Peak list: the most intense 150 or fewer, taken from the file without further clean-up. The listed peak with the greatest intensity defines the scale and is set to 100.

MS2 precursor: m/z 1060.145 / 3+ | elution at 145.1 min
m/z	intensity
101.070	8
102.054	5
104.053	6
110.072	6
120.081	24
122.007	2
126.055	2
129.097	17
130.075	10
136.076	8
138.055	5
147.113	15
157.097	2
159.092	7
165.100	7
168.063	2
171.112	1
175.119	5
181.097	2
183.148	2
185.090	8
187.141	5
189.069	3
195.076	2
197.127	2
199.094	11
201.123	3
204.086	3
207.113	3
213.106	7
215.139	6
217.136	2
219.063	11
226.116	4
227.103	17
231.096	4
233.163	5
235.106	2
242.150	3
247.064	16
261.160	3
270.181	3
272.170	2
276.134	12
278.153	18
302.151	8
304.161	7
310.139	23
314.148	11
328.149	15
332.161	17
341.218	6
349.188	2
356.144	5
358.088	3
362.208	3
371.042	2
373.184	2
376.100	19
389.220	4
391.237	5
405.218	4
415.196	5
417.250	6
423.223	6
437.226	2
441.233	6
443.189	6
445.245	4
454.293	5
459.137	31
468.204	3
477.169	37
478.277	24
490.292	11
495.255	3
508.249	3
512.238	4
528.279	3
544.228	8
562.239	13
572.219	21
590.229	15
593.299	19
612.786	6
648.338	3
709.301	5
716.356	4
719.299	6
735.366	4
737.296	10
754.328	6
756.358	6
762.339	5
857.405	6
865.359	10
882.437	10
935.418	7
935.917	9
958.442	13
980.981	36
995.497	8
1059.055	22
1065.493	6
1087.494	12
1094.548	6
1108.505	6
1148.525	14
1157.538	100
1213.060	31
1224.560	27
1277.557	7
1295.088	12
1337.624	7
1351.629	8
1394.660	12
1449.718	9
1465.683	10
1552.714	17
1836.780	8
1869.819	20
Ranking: {"C[+45.9877]PETLFQPSFIGMESAGIHETTYN[+0.9840]SIMK": "99%"}
PTMs: methylthio (MMTS) blocking on C1 and deamidation on N24
Formula: C139H212N32O45S4
Calculated mass: 3177.4167 Da
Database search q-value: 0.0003
Order not shown by the fragments: C1-E3, P8-S9, F10-I11, G12-E14
Peak assignments: 147.113: y1 | 278.153: y2 | 391.237: y3 | 478.277: y4 | 593.299: y5 | 756.358: y6 | 857.405: y7 | 958.442: y8 | 1087.494: y9 | 1224.560: y10 | 612.786: y10^2 | 1337.624: y11 | 1394.660: y12 | 1465.683: y13 | 1552.714: y14 | 1869.819: y17 | 935.418: y17^2 | 1065.493: y19^2 | 1157.538: y21^2 | 1295.088: y23^2 | 1351.629: y24^2 | 376.100: b3 | 590.229: b5 | 737.296: b6 | 865.359: b7 | 1148.525: y21-H2O^2 | 1213.060: y22-NH3^2 | 358.088: b3-H2O | 459.137: b4-H2O | 572.219: b5-H2O | 719.299: b6-H2O | 122.007: a1 | 219.063: a2 | 562.239: a5 | 709.301: a6 | 157.097: PS-CO internal | 171.112: IG internal | 185.090: PS internal | 189.069: GM internal | 197.127: TL-H2O internal | 201.123: SI internal | 207.113: SF-CO internal | 215.139: TL internal | 226.116: QP internal | 227.103: PE internal | 231.096: ET internal | 233.163: LF-CO internal | 235.106: SF internal | 242.150: AGI internal | 261.160: LF internal | 276.134: FQ internal | 302.151: IGM internal | 310.139: PET-H2O internal | 314.148: PSF-H2O internal | 328.149: PET internal | 332.161: PSF internal | 362.208: TLF internal | 373.184: FQP internal | 389.220: LFQ internal | 441.233: PETL internal | 445.245: PSFI internal | 716.356: PETLFQ internal | 101.070: immonium Q | 102.054: immonium E | 104.053: immonium M | 110.072: immonium H | 120.081: immonium F | 136.076: immonium Y | 935.917: y17^2 M+1

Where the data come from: Sample source (organism): Gallus gallus. The sample: strain: specific-pathogen-free White Leghorn; material: spleen; time: 4 days post-infection. Peptides were generated by digestion with trypsin. MS instrument: Q Exactive.